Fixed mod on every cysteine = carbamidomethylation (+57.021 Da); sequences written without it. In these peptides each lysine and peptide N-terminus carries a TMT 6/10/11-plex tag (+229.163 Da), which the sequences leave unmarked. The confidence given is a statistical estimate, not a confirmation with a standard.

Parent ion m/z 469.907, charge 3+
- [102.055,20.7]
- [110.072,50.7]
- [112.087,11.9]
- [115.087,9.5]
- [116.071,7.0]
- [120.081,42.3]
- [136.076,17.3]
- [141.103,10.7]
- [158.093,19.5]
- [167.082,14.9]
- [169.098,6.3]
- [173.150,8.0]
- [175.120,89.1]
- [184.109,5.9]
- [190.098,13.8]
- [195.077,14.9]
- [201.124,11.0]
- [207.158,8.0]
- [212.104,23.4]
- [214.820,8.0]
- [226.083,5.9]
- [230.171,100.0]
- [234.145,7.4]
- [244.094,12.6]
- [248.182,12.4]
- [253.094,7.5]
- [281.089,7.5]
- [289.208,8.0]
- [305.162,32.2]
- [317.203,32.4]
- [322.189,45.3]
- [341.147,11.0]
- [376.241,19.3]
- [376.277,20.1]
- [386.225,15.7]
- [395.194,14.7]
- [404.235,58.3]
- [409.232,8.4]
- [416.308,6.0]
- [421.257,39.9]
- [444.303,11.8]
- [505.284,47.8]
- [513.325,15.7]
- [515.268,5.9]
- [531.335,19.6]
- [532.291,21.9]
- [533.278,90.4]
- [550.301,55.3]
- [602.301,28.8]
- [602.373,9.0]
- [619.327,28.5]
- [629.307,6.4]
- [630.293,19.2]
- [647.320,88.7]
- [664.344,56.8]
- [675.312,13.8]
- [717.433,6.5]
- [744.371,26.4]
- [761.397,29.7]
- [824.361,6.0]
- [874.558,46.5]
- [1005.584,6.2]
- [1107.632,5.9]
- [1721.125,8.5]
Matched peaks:
imm E: 102.055
imm R-NH3: 112.087
imm F: 120.081
y1-NH3: 158.093
y1: 175.120
internal NP-CO: 184.109
internal NP: 212.104
internal EN-H2O: 226.083
tag ion: 230.171
internal EN: 244.094
a1: 289.208
y2-NH3: 305.162
b1: 317.203
y2: 322.189
internal ENP: 341.147
a2: 376.241
b2-H2O: 386.225
b2: 404.235
y3: 421.257
a3: 505.284
b3-H2O: 515.268
y4-H2O: 532.291
b3: 533.278
y4: 550.301
a4: 619.327
b4-H2O: 629.307
b4-NH3: 630.293
b4: 647.320
y5: 664.344
b5: 744.371
y6: 761.397
Call: SSENPNEVFR
Estimated confidence: 99%
Modified residues: only the fixed ones; Measured neutral mass: 1406.699 Da; Order taken from the database: none

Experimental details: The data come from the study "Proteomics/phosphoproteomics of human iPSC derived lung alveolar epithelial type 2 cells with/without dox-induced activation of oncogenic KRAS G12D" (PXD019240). Sample species: Homo sapiens. Proteolysis was carried out with trypsin. What were the spectra measured on? Q Exactive HF-X. The peak lists were processed by MaxQuant, which moves fragments of known charge to their 1+ m/z.